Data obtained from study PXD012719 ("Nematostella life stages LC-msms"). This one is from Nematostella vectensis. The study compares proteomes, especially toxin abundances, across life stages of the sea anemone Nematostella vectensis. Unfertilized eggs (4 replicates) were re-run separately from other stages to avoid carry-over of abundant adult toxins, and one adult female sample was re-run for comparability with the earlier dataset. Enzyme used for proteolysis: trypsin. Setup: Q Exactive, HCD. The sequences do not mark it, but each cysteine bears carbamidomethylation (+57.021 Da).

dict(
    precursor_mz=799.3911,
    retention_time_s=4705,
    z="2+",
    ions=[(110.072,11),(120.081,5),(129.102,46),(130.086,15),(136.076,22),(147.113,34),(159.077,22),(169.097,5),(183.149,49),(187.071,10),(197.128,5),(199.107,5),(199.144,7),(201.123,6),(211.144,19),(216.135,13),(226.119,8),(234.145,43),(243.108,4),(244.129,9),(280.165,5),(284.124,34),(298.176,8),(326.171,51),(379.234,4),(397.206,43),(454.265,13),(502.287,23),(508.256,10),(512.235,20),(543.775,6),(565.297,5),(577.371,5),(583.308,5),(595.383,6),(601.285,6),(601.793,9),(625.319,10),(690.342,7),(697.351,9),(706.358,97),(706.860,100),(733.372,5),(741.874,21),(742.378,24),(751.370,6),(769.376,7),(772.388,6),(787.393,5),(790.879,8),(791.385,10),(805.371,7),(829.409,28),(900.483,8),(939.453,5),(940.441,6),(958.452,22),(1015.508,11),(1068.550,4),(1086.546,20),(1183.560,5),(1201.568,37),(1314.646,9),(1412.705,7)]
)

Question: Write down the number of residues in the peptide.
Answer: The peptide has 14 residues.

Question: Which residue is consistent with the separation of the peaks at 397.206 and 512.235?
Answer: A gap of 115.029 fits aspartate (D), residue mass 115.027.

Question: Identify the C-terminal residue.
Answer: Lysine (K)

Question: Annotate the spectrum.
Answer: 147.113 y1; 234.145 y2; 625.319 y5; 772.388 y6; 829.409 y7; 958.452 y8; 1314.646 y11; 706.358 y12++; 741.874 y13++; 187.071 b2; 284.124 b3; 397.206 b4; 512.235 b5; 769.376 b7; 1086.546 b10; 543.775 b10++; 1201.568 b11; 601.285 b11++; 129.102 y1-H2O; 130.086 y1-NH3; 216.135 y2-H2O; 940.441 y8-H2O; 697.351 y12-H2O++; 1183.560 b11-H2O; 159.077 a2; 790.879 precursor-NH3++; 169.097 int. AP; 183.149 int. PI-CO; 211.144 int. PI; 244.129 int. DK; 326.171 int. PID; 454.265 int. PIDK; 583.308 int. PIDKE; 120.081 immonium F; 136.076 immonium Y; 706.860 y12++ isotope; 742.378 y13++ isotope; 791.385 precursor-NH3++ isotope

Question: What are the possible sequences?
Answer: DAPIDKEGFLDYSK
Probability correct: 99%